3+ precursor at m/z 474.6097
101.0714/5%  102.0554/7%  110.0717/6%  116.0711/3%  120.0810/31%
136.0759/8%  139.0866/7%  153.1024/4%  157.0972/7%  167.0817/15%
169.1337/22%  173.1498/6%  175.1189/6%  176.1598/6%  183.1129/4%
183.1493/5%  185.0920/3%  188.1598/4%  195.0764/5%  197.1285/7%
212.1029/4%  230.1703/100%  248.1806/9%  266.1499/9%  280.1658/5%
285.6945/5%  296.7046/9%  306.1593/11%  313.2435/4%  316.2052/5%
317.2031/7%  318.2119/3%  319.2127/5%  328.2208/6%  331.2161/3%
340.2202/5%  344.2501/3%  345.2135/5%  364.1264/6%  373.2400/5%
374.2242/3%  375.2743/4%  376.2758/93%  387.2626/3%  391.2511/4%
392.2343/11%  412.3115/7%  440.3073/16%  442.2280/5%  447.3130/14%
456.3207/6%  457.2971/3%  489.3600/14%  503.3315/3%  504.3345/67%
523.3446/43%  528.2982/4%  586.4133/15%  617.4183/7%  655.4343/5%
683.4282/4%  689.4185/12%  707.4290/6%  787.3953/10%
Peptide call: (tmt)-PLT(ph)PSIGAK(tmt), probability 98%
PTMs: a TMT 6/10/11-plex tag on the N-terminus, phosphorylation on T3 and a TMT 6/10/11-plex tag on K9; Calculated mass: 1420.8097 Da; Explained intensity: 50%; From protein: Cyclin-dependent kinase 13 (CDK13, Q14004); Taxon: Homo sapiens
Fragment ions: whole tag at 230.1703 | y1 at 376.2758 | a2 at 412.3115 | b2 at 440.3073 | y2 at 447.3130 | y3 at 504.3345 | b3-H3PO4 at 523.3446 | y4 at 617.4183 | b5-H3PO4 at 707.4290 | b5-H2O at 787.3953

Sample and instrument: The sample was prepared from Homo sapiens. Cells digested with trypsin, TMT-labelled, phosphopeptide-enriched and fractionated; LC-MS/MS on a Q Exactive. Instrument | Q Exactive.